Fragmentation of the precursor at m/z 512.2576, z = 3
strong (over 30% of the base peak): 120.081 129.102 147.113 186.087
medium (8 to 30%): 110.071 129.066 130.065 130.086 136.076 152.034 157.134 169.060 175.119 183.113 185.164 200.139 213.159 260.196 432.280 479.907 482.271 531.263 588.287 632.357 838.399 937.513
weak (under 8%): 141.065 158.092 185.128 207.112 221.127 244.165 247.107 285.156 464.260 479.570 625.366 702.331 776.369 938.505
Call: RSWTGNSNAEATIK (firm, 99%)
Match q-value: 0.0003
Observed mass: 1533.751 Da
Peak identities:
  129.102 y1-H2O
  130.086 y1-NH3
  147.113 y1
  260.196 y2
  432.280 y4
  531.263 b4
  588.287 b5
  632.357 y6
  702.331 b6

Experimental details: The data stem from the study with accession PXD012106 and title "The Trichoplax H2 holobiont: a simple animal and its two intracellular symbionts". The sample was sourced from Trichoplax sp. H2. Recorded for this sample: material: whole animals. Digestion enzyme: trypsin. Measured on Q Exactive (HCD).